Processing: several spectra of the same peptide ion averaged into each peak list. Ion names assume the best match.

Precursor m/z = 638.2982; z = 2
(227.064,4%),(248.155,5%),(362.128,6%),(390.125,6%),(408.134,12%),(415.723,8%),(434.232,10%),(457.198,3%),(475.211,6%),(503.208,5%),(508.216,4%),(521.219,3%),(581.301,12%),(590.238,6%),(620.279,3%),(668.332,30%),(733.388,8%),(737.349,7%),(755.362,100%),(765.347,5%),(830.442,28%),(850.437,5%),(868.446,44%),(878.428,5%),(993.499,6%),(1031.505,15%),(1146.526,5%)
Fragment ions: 755.362 y6, 868.446 y7, 668.332 y5, 1031.505 y8, 408.134 b3, 581.301 y4, 434.232 y3, 737.349 y6-H2O, 590.238 b5-H2O, 390.125 b3-H2O, 503.208 b4-H2O, 850.437 y7-H2O, 248.155 y2, 1146.526 y9, 508.216 int SSFW, 227.064 b2-H2O, 521.219 b4
Candidates, best first: {"EDYLSSFWTK": 0.99}
PTMs: none; Calculated mass: 1274.5819 Da; Intensity explained: 78%; Backbone bonds with an ion: 8 of 9; Order not fixed by the main ion series: T9-K10

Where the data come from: This one is from Zea mays. Which fragmentation method? CID.